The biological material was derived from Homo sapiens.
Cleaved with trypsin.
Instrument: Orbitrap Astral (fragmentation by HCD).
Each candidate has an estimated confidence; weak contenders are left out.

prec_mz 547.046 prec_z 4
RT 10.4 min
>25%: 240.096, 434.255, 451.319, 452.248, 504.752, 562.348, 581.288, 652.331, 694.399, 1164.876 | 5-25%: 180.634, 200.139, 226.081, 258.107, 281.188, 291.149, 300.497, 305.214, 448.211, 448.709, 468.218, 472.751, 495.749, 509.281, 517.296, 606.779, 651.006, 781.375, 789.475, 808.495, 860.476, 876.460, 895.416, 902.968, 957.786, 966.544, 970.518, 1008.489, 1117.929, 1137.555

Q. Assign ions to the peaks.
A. y1 +K[TMTpro] 451.319, y3 +DQ 694.399, b1 +[TMTpro]-M[Oxidation] 452.248, b2 +E 581.288, b3 +A 652.331, b4 +E 781.375, b5 +N 895.416, b6 +L 1008.489, b7 +E 1137.555, y2-NH3 562.348, y4-H2O 789.475, b2-CH4SO 517.296, int. EQ-H2O 240.096, int. EQ 258.107, whole tag 305.214

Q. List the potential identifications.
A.
1. [TMTpro]-M[Oxidation]EAENLEQLIDQK[TMTpro], 99%

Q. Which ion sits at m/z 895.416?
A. Peak m/z 895.416 -> b5: the first 5 residues (MEAEN), charge 1+.

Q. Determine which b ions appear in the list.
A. b1, b2, b3, b4, b5, b6 and b7.